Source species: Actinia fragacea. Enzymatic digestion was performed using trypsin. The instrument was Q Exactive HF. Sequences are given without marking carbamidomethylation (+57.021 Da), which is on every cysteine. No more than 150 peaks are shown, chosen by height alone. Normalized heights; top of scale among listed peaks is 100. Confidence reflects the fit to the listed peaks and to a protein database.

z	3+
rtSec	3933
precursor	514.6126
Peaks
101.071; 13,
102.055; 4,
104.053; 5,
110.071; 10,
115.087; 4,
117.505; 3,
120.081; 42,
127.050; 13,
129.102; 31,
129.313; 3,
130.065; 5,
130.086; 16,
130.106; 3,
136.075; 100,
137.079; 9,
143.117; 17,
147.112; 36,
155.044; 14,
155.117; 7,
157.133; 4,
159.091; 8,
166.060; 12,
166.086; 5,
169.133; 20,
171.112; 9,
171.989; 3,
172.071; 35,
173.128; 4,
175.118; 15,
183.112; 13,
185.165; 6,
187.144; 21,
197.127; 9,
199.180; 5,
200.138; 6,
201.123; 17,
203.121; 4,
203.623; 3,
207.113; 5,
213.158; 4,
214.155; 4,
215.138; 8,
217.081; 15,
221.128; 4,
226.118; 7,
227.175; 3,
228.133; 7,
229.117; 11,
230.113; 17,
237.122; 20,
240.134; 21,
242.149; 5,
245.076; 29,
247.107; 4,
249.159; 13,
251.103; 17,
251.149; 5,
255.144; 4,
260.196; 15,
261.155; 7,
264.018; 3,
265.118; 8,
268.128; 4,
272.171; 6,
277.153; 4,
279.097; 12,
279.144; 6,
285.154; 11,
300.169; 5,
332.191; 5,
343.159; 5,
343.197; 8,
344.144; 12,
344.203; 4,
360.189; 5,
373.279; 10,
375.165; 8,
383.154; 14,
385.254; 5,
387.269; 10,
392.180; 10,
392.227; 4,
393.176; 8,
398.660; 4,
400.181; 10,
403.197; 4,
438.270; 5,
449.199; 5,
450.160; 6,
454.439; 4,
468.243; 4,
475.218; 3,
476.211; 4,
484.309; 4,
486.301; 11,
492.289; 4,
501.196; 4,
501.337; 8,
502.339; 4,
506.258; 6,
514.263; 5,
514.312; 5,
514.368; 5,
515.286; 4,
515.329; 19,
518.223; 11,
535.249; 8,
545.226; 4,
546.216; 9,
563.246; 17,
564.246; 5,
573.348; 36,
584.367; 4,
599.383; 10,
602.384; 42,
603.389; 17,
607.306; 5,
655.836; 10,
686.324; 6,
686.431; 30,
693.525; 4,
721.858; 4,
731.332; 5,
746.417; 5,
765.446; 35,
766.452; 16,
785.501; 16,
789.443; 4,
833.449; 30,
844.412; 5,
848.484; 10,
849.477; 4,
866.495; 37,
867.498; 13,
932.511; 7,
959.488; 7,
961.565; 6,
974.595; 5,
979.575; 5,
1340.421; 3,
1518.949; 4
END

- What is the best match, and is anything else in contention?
  GNIDYITYTQILK
Estimated confidence: 0.99
Alternatives: none in contention

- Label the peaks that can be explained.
    101.07 immonium Q
  129.10 y1-H2O
  130.09 y1-NH3
  136.08 immonium Y
  137.08 immonium Y M+1
  147.11 y1
  155.04 b2-NH3
  172.07 b2
  187.14 y3²⁺
  260.20 y2
  268.13 b3-NH3
  285.15 b3
  343.16 internal-NID
  343.20 internal-TQI
  344.20 internal-TQI M+1
  373.28 y3
  375.17 internal-YTQ-H2O
  383.15 b4-NH3
  392.18 internal-IDY
  393.18 internal-YTQ
  400.18 b4
  484.31 y4-NH3
  501.34 y4
  502.34 y4 M+1
  506.26 internal-YTQI
  535.25 a5
  546.22 b5-NH3
  563.25 b5
  564.25 b5 M+1
  602.38 y5
  603.39 y5 M+1
  765.45 y6
  766.45 y6 M+1
  848.48 y7-H2O
  866.50 y7
  867.50 y7 M+1
  961.57 y8-H2O
  979.58 y8

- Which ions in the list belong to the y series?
  y1, y2, y3, y4, y5, y6, y7 and y8.

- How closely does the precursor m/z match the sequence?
  Calculated m/z 514.6118 implies an error of +1.5 ppm.

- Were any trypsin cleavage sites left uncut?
  It has none.